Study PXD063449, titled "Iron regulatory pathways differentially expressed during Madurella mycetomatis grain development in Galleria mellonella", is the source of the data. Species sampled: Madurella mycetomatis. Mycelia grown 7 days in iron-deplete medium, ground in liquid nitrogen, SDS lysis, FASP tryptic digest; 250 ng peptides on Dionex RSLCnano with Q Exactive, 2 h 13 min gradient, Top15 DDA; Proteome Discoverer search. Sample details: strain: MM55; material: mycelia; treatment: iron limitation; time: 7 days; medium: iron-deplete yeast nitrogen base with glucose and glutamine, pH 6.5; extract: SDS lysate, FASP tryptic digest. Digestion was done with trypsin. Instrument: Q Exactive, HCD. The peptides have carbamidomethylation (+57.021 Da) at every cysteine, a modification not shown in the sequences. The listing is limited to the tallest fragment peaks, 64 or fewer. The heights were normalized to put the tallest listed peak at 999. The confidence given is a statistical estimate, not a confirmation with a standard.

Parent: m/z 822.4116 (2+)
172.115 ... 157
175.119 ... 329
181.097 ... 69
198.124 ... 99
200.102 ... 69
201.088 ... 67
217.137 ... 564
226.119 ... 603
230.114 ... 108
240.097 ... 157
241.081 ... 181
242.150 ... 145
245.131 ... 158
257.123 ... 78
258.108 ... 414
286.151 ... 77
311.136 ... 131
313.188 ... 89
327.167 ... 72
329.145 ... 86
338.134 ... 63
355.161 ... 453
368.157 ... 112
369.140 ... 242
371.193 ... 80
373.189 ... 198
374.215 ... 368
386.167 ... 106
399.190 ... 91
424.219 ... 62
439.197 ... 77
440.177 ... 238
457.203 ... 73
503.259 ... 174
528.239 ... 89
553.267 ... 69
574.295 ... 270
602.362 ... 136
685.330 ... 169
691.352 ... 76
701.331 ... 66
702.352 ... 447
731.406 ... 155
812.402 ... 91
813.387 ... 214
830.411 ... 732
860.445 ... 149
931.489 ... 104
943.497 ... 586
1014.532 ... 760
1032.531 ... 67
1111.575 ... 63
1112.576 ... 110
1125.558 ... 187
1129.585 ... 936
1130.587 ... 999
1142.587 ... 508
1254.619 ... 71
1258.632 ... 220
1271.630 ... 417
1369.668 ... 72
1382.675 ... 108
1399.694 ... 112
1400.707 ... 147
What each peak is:
1014.532: y9
830.411: y7
943.497: y8
217.137: a2
1142.587: y10
702.352: y6
1271.630: y11
258.108: int(QE)
374.215: y3
175.119: y1
574.295: y5
813.387: y7-NH3
373.189: b3
1125.558: y10-NH3
503.259: y4
685.330: y6-NH3
245.131: b2
240.097: int(QE-H2O)
1400.707: y12 M+1
242.150: int(LQ)
311.136: int(EQA-H2O)
368.157: int(QEQ-H2O)
1399.694: y12
1382.675: y12-NH3
230.114: int(QE-CO)
386.167: int(QEQ)
812.402: y7-H2O
313.188: int(QAL)
329.145: int(EQA)
371.193: int(LQE)
257.123: int(QQ)
286.151: y2-NH3
691.352: y12-H2O(2+)
457.203: int(QEQA)
1254.619: y11-NH3
200.102: int(QA)
201.088: int(AE)
701.331: b6
Putative peptide: MLQEQALQQAEAQR (near certain)
Mass error: -0.6 ppm
Explained intensity: 61%
Backbone bonds with an ion: 11 of 13
Order not shown by the fragments: M1-L2, A12-Q13
Probable second peptide in the scan: GTPQEPTAEEVSQLR/2 at m/z 821.41, with y5 602.362, y6 731.406, y7 860.445, y8 931.489, y9 1032.531, y10 1129.585, y11 1258.632